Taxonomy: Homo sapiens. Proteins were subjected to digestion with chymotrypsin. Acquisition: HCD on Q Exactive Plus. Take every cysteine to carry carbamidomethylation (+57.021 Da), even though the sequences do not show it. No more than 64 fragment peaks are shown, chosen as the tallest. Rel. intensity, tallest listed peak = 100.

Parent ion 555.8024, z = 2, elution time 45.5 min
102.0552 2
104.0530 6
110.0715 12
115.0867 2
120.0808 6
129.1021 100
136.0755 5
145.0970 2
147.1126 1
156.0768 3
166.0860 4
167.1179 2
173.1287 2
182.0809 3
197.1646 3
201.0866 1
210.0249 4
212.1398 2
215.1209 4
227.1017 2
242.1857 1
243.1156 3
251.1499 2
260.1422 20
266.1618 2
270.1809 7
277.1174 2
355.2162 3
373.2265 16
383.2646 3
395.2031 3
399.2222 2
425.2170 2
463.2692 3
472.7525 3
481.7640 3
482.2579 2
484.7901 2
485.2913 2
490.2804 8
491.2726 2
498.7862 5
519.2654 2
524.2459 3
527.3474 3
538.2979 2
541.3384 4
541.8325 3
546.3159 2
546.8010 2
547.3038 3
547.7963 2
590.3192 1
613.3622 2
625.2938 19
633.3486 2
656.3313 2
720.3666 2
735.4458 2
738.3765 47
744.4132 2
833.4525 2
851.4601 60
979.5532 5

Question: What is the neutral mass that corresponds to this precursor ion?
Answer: 1109.590 Da, found by subtracting 1.00728 from the m/z and multiplying the difference by 2.

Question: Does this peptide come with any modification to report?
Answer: Nope.

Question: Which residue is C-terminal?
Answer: Tyrosine, i.e. Y.

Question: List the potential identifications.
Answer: {"MKILTERGY": "confident"}

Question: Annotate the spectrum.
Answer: 102.0552 [E immonium], 104.0530 [M immonium], 136.0755 [Y immonium], 182.0809 [y1], 242.1857 [int(KI)], 243.1156 [b2-NH3], 260.1422 [b2], 355.2162 [b3-H2O], 373.2265 [b3], 395.2031 [y3], 481.7640 [y8-NH3^2], 490.2804 [y8^2], 524.2459 [y4], 546.8010 [p-H2O^2], 625.2938 [y5], 720.3666 [y6-H2O], 738.3765 [y6], 833.4525 [y7-H2O], 851.4601 [y7], 979.5532 [y8]

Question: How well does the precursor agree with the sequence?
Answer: The error is -0.1 ppm, given a calculated m/z of 555.8024.